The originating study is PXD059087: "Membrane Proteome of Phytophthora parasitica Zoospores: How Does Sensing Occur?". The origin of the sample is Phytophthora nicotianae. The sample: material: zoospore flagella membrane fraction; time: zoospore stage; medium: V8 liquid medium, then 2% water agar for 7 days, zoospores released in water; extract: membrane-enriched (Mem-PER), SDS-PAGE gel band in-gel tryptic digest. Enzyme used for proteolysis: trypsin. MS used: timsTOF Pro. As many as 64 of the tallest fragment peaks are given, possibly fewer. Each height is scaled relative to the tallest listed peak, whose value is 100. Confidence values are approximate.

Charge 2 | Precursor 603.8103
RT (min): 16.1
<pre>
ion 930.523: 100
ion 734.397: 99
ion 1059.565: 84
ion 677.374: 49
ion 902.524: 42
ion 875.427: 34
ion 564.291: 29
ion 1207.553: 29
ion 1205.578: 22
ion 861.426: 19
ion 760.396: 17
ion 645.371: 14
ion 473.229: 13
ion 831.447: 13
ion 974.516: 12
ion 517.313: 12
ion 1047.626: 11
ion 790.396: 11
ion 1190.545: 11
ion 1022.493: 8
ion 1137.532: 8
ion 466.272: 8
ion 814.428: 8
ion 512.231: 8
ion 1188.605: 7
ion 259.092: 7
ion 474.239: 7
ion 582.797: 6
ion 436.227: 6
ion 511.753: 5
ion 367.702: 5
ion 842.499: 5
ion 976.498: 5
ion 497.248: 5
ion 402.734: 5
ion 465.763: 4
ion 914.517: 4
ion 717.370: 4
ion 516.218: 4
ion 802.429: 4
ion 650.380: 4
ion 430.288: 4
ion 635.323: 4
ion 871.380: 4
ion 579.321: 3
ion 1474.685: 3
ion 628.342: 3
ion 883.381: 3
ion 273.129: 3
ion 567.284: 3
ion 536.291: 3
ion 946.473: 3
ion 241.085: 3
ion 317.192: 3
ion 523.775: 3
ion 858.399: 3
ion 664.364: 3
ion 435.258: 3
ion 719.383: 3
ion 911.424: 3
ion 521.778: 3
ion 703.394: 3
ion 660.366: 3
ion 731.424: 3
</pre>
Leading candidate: VGAHAQLGPVEE [99%]
PTMs: none
Formula: C52H83N15O18
Mass error: +1.7 ppm
Explained intensity: 58%
Matched peaks:
259.092  y2-H2O
367.702  b8 2+
436.227  b5
465.763  b10 2+
473.229  y4
512.231  y5-H2O
521.778  b11-NH3 2+
564.291  b6
677.374  b7
717.370  b8-NH3
734.397  b8
814.428  b9-NH3
831.447  b9
902.524  a10
930.523  b10
1059.565  b11